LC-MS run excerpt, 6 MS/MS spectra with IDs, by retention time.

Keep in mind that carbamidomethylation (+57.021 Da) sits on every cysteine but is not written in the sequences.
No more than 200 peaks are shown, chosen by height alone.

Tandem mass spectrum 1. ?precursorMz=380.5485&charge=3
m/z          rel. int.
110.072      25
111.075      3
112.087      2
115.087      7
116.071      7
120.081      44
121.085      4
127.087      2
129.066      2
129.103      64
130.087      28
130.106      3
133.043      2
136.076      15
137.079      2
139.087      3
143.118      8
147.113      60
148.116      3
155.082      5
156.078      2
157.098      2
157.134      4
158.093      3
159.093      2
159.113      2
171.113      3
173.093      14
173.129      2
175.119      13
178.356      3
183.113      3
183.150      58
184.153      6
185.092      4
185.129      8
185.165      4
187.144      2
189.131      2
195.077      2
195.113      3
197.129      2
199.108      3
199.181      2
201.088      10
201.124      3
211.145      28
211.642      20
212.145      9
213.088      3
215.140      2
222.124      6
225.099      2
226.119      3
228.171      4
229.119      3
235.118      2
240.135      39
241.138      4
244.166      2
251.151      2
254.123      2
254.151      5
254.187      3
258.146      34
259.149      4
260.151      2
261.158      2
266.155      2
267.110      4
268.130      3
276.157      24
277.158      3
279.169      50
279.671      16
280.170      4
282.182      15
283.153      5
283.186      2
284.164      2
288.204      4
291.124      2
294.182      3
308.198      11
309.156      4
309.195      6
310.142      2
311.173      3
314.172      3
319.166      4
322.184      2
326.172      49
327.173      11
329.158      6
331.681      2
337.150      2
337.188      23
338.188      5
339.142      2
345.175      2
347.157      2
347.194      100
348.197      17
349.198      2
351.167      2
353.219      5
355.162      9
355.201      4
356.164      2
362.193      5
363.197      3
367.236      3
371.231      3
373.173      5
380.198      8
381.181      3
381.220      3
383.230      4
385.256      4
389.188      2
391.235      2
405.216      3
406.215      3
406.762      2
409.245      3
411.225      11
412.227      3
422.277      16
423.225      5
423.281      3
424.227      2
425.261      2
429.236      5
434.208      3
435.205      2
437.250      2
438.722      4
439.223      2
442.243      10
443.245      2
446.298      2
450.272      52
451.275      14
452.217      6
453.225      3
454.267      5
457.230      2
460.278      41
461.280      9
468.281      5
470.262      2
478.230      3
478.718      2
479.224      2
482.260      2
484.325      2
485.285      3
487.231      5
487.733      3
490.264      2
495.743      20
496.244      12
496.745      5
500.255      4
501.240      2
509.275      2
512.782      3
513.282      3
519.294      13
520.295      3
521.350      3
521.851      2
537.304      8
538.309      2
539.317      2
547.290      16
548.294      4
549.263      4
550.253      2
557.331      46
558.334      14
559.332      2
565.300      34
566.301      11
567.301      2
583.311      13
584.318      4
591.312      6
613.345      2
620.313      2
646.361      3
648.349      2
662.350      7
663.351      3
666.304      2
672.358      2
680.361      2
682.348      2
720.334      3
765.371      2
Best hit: EKPLDPIAEK - confident, 99%
Calculated mass: 1138.6234 Da
Stretches of unproven order: E1-K2
Annotated peaks:
147.113	y1
276.157	y2
347.194	y3
460.278	y4
557.331	y5
279.169	y5^2
672.358	y6
258.146	b2
355.201	b3
468.281	b4
583.311	b5
680.361	b6
129.103	y1-H2O
130.087	y1-NH3
240.135	b2-H2O
337.188	b3-H2O
450.272	b4-H2O
565.300	b5-H2O
283.153	b5-H2O^2
662.350	b6-H2O
331.681	b6-H2O^2
157.134	int(IA-CO)
173.093	int(AE-CO)
183.150	int(PL-CO)
185.092	int(DP-CO)
185.129	int(IA)
201.088	int(AE)
201.124	int(LD-CO)
211.145	int(PL)
213.088	int(DP)
229.119	int(LD)
282.182	int(PIA)
314.172	int(IAE)
326.172	int(PLD)
411.225	int(PIAE)
423.225	int(PLDP)
454.267	int(KPLD)
130.106	y1-H2O 13C
148.116	y1 13C
184.153	int(PL-CO) 13C
241.138	b2-H2O 13C
259.149	b2 13C
277.158	y2 13C
279.671	y5^2 13C
280.170	y5^2 13C2
283.186	int(PIA) 13C
327.173	int(PLD) 13C
338.188	b3-H2O 13C
348.197	y3 13C
349.198	y3 13C2
412.227	int(PIAE) 13C
424.227	int(PLDP) 13C
451.275	b4-H2O 13C
461.280	y4 13C
558.334	y5 13C
559.332	y5 13C2
566.301	b5-H2O 13C
567.301	b5-H2O 13C2
584.318	b5 13C
663.351	b6-H2O 13C

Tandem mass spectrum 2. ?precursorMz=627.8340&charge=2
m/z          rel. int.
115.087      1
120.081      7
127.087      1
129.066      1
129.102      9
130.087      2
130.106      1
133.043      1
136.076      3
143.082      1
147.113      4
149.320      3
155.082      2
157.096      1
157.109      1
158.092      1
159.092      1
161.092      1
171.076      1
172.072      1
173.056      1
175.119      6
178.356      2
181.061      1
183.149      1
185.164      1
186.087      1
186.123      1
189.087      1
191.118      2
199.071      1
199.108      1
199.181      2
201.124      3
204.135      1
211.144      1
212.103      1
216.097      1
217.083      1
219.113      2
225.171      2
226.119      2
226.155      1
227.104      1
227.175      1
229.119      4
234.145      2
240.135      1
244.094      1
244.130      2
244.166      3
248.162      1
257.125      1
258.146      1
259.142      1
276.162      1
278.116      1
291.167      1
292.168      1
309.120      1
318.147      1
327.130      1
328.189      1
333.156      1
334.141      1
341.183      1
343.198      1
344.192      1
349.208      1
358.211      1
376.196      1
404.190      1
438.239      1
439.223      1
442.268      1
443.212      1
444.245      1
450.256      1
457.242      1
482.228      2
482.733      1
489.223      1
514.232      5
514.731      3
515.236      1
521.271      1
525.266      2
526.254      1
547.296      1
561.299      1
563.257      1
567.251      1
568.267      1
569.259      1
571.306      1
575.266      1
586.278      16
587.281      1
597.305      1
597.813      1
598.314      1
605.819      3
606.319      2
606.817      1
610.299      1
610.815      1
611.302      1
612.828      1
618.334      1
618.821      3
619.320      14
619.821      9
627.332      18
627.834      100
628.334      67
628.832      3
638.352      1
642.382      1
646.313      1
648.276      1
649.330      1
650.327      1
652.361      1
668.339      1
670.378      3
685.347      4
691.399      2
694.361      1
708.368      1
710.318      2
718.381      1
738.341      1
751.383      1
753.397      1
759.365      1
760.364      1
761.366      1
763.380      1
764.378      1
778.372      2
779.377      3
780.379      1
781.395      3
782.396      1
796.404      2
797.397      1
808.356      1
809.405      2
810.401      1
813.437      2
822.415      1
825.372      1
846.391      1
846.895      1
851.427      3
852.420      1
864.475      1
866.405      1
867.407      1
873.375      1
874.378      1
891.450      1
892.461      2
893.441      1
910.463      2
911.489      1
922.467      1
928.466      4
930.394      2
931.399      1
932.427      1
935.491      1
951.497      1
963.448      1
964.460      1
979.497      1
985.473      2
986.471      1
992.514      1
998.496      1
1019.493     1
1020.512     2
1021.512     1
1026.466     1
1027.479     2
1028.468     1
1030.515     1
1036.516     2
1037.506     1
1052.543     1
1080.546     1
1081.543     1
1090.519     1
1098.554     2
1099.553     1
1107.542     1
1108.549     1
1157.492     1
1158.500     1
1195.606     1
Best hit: RIYNFSPTTR - confident, 99%
Calculated mass: 1253.6517 Da
Stretches of unproven order: P7-T8
Annotated peaks:
175.119	y1
276.162	y2
561.299	y5
708.368	y6
822.415	y7
985.473	y8
1098.554	y9
547.296	b4
694.361	b5
781.395	b6
979.497	b8
1080.546	b9
157.109	y1-H2O
158.092	y1-NH3
259.142	y2-NH3
457.242	y4-NH3
763.380	b6-H2O
764.378	b6-NH3
753.397	a6
951.497	a8
1052.543	a9
618.821	precursor-H2O^2
619.320	precursor-NH3^2
627.834	precursor^2
120.081	imm(F)
136.076	imm(Y)
619.821	precursor-NH3^2 13C
628.334	precursor^2 13C
628.832	precursor^2 13C2
782.396	b6 13C
986.471	y8 13C
1081.543	b9 13C
1099.553	y9 13C
Probable co-eluting peptide: FANACGAITTTK (2+), giving y1 147.113, b2 219.113, y2 248.162, b3 333.156, y3 349.208, b4 404.190, y4 450.256, y7 691.399, y8 851.427, y9 922.467, y11 1107.542

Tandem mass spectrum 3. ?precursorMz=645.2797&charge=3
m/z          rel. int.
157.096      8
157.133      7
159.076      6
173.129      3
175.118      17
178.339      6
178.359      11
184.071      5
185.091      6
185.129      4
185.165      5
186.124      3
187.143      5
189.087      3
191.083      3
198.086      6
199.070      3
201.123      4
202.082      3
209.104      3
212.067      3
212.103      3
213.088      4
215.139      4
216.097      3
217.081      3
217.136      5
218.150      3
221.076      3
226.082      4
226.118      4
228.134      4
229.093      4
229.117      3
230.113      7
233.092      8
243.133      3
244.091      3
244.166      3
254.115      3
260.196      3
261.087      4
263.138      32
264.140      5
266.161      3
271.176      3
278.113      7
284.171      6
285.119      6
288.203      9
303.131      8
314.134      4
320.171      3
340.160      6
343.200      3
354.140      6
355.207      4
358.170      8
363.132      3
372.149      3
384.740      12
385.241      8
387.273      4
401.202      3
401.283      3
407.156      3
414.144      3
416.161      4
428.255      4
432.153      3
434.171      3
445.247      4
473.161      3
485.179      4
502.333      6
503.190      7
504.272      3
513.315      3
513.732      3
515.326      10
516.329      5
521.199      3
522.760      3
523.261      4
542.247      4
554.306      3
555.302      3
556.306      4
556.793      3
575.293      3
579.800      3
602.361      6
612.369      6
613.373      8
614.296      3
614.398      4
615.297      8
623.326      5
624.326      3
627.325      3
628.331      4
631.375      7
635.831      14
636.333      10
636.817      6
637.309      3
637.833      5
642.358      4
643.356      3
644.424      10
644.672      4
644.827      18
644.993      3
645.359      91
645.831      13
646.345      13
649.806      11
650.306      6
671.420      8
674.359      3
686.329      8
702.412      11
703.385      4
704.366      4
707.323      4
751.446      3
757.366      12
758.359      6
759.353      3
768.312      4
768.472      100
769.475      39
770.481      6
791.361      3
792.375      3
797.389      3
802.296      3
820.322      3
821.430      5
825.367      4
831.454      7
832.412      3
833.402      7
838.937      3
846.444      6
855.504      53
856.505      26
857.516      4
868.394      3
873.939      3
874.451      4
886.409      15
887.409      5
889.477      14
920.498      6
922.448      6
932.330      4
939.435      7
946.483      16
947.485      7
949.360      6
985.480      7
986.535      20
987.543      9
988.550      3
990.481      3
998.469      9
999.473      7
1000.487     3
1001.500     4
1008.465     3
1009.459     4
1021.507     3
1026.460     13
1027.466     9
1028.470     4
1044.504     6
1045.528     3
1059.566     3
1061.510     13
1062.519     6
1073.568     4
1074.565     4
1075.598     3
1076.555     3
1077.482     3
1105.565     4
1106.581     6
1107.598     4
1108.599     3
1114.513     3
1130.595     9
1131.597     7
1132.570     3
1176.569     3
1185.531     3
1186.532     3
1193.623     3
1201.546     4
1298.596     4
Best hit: YNENDPSEVEAAMEAHK - probable, 90%
Calculated mass: 1932.8160 Da
Stretches of unproven order: Y1-N2, M13-E14, H16-K17
Annotated peaks:
284.171	y2
355.207	y3
615.297	y5
686.329	y6
757.366	y7
886.409	y8
985.480	y9
1114.513	y10
1201.546	y11
1298.596	y12
649.806	y12^2
707.323	y13^2
278.113	b2
407.156	b3
521.199	b4
820.322	b7
949.360	b8
266.161	y2-H2O
868.394	y8-H2O
261.087	b2-NH3
503.190	b4-H2O
802.296	b7-H2O
932.330	b8-NH3
650.306	y12^2 13C
887.409	y8 13C

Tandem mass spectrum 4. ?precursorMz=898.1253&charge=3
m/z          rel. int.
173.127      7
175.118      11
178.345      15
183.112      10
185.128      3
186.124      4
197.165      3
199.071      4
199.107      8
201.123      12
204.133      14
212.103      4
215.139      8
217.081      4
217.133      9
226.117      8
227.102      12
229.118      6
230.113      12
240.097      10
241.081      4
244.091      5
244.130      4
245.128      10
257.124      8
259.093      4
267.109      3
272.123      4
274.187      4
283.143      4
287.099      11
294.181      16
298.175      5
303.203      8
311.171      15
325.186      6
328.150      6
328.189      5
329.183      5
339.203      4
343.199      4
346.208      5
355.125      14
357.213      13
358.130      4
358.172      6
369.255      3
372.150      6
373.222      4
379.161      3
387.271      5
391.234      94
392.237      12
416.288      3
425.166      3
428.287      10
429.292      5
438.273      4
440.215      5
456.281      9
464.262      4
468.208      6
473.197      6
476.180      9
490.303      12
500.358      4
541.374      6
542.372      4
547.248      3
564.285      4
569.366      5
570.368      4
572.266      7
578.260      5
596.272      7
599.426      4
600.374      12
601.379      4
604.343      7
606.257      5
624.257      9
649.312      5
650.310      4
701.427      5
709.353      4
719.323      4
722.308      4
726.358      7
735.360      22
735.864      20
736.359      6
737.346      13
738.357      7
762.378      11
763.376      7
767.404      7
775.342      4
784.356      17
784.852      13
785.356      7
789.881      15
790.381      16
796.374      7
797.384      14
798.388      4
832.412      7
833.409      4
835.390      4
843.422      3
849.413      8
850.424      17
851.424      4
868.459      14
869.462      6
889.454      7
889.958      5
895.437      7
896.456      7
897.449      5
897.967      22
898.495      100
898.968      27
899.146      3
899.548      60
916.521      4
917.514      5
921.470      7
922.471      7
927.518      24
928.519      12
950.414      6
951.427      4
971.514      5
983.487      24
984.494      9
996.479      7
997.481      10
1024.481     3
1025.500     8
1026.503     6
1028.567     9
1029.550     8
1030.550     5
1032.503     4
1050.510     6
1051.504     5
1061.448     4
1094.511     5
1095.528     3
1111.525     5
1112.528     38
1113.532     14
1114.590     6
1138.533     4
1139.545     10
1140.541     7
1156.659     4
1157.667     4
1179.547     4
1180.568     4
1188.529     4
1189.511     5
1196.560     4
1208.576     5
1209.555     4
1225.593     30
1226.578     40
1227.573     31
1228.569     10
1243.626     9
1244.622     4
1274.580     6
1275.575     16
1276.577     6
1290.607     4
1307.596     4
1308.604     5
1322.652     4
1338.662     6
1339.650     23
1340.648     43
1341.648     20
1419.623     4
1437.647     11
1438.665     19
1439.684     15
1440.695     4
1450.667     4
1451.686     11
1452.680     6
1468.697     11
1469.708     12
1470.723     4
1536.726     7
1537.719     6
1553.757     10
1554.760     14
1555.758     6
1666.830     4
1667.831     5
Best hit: EIDEHLLAEEEEVKTPETPSLVGK - probable, 90%
Calculated mass: 2691.3491 Da
Stretches of unproven order: E1-H5, P16-E17, G23-K24
Annotated peaks:
204.133	y2
303.203	y3
416.288	y4
600.374	y6
701.427	y7
927.518	y9
464.262	y9^2
1028.567	y10
1156.659	y11
624.257	b5
737.346	b6
850.424	b7
921.470	b8
1050.510	b9
1179.547	b10
1308.604	b11
1437.647	b12
719.323	b12^2
1536.726	b13
996.479	b17^2
1095.528	b19^2
186.124	y2-H2O
606.257	b5-H2O
832.412	b7-H2O
1032.503	b9-H2O
1290.607	b11-H2O
1419.623	b12-H2O
215.139	a2
596.272	a5
709.353	a6
601.379	y6 13C
833.409	b7-H2O 13C
851.424	b7 13C
922.471	b8 13C
928.519	y9 13C
1157.667	y11 13C
1537.719	b13 13C
Probable co-eluting peptide: KLDVISNEVFSNCLR (2+), giving y1 175.118, b3 357.213, b4 456.281, b5 569.366, y5 649.312, y6 796.374, y9 1138.533

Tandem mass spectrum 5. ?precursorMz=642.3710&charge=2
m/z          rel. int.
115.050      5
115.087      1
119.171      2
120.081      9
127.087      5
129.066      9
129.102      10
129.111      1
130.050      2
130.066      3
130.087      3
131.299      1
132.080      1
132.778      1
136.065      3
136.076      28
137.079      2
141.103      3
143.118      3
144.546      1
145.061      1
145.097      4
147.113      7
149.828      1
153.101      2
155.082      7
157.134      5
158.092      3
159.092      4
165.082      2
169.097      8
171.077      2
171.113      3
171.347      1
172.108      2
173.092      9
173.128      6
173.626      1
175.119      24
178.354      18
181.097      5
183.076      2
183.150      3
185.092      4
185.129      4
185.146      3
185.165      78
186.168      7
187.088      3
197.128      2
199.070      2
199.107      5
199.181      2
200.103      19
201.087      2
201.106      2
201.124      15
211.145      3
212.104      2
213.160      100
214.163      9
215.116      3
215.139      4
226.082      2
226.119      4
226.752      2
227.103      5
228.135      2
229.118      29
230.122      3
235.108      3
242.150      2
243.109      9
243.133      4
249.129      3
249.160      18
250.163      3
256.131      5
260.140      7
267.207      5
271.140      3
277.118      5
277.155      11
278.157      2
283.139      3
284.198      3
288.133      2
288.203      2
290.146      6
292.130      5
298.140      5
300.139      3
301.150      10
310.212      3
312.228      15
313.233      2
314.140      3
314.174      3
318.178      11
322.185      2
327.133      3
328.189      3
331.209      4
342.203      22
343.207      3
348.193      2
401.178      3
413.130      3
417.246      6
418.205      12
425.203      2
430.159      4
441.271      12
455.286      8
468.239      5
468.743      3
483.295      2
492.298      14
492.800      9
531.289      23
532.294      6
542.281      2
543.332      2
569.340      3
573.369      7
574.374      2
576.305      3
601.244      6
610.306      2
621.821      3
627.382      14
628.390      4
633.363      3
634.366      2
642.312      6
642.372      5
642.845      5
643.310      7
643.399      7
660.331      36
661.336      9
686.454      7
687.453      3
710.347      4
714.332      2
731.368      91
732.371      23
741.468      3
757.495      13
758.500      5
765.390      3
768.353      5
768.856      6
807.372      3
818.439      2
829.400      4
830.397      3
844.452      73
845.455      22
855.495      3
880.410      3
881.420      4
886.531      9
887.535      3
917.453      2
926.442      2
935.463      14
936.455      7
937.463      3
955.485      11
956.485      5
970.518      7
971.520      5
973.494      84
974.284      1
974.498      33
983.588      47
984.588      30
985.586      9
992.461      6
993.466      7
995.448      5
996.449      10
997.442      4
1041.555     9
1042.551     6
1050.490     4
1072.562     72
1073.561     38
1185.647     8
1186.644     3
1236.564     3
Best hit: GAATPEALSVVLR - probable, 90%
Calculated mass: 1282.7245 Da
Stretches of unproven order: G1-A2, S9-V11
Annotated peaks:
175.119	y1
288.203	y2
573.369	y5
686.454	y6
757.495	y7
886.531	y8
983.588	y9
492.298	y9^2
129.066	b2
200.103	b3
301.150	b4
158.092	y1-NH3
483.295	y9-H2O^2
569.340	y11-H2O^2
283.139	b4-H2O
172.108	a3
633.363	precursor-H2O^2
642.372	precursor^2
201.106	b3 13C
492.800	y9^2 13C
574.374	y5 13C
687.453	y6 13C
758.500	y7 13C
887.535	y8 13C
984.588	y9 13C
985.586	y9 13C2
Probable co-eluting peptide: VLVELAELQDR (2+), giving b2 213.160, y2 290.146, b3 312.228, y3 418.205, b4 441.271, y4 531.289, y5 660.331, y6 731.368, y7 844.452, y8 973.494, y9 1072.562, y10 1185.647

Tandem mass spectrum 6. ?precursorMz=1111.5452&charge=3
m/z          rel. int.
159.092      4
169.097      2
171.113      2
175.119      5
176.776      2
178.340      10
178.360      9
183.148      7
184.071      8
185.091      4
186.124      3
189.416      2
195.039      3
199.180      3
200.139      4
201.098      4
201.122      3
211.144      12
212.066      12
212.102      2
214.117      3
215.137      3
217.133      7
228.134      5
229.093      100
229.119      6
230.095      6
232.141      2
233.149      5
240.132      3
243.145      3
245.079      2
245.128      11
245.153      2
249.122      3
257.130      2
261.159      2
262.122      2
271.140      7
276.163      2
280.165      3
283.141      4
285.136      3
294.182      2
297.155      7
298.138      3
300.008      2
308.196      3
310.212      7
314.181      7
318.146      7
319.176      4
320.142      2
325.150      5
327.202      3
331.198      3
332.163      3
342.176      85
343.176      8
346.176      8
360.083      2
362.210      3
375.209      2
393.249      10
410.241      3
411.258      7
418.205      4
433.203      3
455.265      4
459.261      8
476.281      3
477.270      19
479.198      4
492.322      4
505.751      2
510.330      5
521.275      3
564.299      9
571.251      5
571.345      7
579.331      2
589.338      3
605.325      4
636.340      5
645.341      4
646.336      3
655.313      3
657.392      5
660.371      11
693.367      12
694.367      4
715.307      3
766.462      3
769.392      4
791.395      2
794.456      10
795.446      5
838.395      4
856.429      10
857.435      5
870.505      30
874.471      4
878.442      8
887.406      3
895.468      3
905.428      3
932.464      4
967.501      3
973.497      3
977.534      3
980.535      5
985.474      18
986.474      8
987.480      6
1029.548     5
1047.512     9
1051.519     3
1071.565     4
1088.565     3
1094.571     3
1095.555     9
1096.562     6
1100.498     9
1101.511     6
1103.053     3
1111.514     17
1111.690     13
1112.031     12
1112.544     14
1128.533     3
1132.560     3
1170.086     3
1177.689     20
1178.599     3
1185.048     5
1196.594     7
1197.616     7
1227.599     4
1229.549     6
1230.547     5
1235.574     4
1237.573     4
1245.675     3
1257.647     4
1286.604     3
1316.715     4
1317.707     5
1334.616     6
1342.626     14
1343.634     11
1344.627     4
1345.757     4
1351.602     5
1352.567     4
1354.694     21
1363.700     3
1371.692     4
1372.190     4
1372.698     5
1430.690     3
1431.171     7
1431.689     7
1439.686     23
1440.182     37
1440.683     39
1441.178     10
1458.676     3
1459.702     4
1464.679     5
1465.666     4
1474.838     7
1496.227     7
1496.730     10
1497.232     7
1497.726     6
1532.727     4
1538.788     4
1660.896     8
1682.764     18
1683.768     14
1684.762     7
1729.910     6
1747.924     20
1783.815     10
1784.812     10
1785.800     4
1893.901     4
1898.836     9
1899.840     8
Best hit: NNIIPLVTVFHWDTPQDLEDEYGGFLSGR - confident, 99%
Calculated mass: 3331.6150 Da
Stretches of unproven order: P5-L6, V7-W12, Q16-D17, G24-L26
Annotated peaks:
175.119	y1
232.141	y2
319.176	y3
636.340	y6
693.367	y7
856.429	y8
985.474	y9
1100.498	y10
1229.549	y11
1342.626	y12
1682.764	y15
1783.815	y16
1898.836	y17
1334.616	y23^2
1439.686	y25^2
1496.227	y26^2
229.093	b2
342.176	b3
455.265	b4
1747.924	b15
1430.690	y25-H2O^2
1431.171	y25-NH3^2
212.066	b2-NH3
325.150	b3-NH3
1729.910	b15-H2O
201.098	a2
314.181	a3
183.148	int(IP-CO)
200.139	int(NI-CO)
201.122	int(VT)
211.144	int(IP)
228.134	int(NI)
229.119	int(DL)
245.079	int(ED)
261.159	int(FL)
285.136	int(FH)
310.212	int(PLV)
411.258	int(PLVT)
510.330	int(PLVTV)
657.392	int(PLVTVF)
159.092	imm(W)
230.095	b2 13C
343.176	b3 13C
694.367	y7 13C
857.435	y8 13C
986.474	y9 13C
987.480	y9 13C2
1230.547	y11 13C
1343.634	y12 13C
1344.627	y12 13C2
1440.182	y25^2 13C
1440.683	y25^2 13C2
1441.178	y25^2 13C3
1496.730	y26^2 13C
1497.232	y26^2 13C2
1497.726	y26^2 13C3
1683.768	y15 13C
1684.762	y15 13C2
1784.812	y16 13C
1785.800	y16 13C2
1899.840	y17 13C

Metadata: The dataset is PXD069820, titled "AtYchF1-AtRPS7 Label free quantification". Organism(s): Arabidopsis thaliana. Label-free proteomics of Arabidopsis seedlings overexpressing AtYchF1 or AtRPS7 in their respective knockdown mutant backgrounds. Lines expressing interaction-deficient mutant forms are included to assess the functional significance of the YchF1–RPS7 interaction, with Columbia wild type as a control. Sample conditions: material: whole seedlings; time: 11 days old. The digest was prepared with trypsin. Peptides were fragmented with HCD and the spectra were recorded on Orbitrap Fusion Lumos.